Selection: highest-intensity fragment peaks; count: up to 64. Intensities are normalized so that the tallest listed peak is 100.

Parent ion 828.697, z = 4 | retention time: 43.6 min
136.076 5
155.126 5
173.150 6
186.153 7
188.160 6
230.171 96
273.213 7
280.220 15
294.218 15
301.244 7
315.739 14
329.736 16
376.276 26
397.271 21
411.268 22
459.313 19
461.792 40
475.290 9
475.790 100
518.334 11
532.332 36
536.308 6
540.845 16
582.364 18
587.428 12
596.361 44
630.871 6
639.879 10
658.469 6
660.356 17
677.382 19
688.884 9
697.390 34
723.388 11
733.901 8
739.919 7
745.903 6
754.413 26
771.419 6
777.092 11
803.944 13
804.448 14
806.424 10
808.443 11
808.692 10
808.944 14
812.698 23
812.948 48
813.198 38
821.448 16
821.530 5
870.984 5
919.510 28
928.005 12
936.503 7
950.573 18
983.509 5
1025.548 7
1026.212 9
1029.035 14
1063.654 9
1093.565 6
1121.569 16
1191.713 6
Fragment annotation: {"y1": 376.276, "y5": 983.509, "b1": 587.428, "b1²⁺": 294.218, "b2": 658.469, "b2²⁺": 329.736, "b3": 821.530, "b3²⁺": 411.268, "b4": 950.573, "b4²⁺": 475.790, "b5": 1063.654, "b5²⁺": 532.332, "b6": 1191.713, "b6²⁺": 596.361, "b7²⁺": 639.879, "b8²⁺": 697.390, "b9²⁺": 754.413, "b10²⁺": 803.944, "b14³⁺": 777.092, "y2-CH4SO": 459.313, "y3-CH4SO": 677.382, "y4-CH4SO": 806.424, "y5-CH4SO": 919.510, "y7-CH4SO": 1121.569, "b7-H2O²⁺": 630.871, "b8-NH3²⁺": 688.884, "b9-NH3²⁺": 745.903, "p-CH4SO⁴⁺": 812.698, "internal YK[TMT6plex]SD": 723.388, "immonium Y": 136.076, "whole tag": 230.171, "b10²⁺ iso1": 804.448, "p-CH4SO⁴⁺ iso1": 812.948, "p-CH4SO⁴⁺ iso2": 813.198}
Peptide candidates:
  [TMT6plex]-K[TMT6plex]AYELQSDNVYK[TMT6plex]SDLEW[Dioxidation]M[Oxidation]K[TMT6plex]	0.85
Calculated monoisotopic mass: 3310.7567 Da; Share of listed intensity explained: 69%; Residues the ladder does not order: Y11-D14, L15-M18

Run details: Organism(s): Mus musculus. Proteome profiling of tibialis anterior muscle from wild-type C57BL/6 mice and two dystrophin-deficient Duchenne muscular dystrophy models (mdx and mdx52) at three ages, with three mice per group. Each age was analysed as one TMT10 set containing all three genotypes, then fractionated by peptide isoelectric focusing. Conditions of this sample: strain: C57BL/6 background; material: tibialis anterior muscle; health: mixed: healthy and Duchenne muscular dystrophy models; time: 16 weeks of age; multiplexed genotypes: wild type, mdx, mdx52 (3 mice each); fraction: IEF fraction 72. Protein cleavage by trypsin. Which instrument and fragmentation? Q Exactive and HCD.